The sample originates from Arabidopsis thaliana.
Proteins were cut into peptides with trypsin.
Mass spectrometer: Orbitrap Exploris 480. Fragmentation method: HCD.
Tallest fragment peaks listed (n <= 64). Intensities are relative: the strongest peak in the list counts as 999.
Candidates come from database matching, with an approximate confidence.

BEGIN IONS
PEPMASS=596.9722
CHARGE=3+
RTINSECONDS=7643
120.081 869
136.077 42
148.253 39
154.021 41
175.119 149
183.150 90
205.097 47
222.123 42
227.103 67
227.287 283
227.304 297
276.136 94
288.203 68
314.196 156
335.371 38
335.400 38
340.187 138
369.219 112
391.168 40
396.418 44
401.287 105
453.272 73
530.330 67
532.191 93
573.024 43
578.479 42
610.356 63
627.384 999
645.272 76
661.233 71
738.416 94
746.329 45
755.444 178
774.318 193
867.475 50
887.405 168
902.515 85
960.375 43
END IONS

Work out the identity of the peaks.
175.119: y1 +R | 288.203: y2 +L | 401.287: y3 +I | 530.330: y4 +E | 627.384: y5 +P | 314.196: y5++ | 755.444: y6 +Q | 902.515: y7 +F | 532.191: b5 | 645.272: b6 +I | 774.318: b7 +E | 887.405: b8 +L | 610.356: y5-NH3 | 738.416: y6-NH3 | 369.219: y6-H2O++ | 227.103: internal-PE | 276.136: internal-FQ | 340.187: internal-PIE | 453.272: internal-PIEL | 120.081: imm(F)

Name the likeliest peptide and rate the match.
LN[Deamidated]GC[Methylthio]PIELFQPEILR - 95%

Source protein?
Small ribosomal subunit protein uS9z (RPS16A, Q9SK22), residues 34 to 48; the same sequence is also encoded elsewhere (other genes: 3).

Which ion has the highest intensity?
m/z 627.384 = y5; the last 5 residues (PEILR), charge 1+.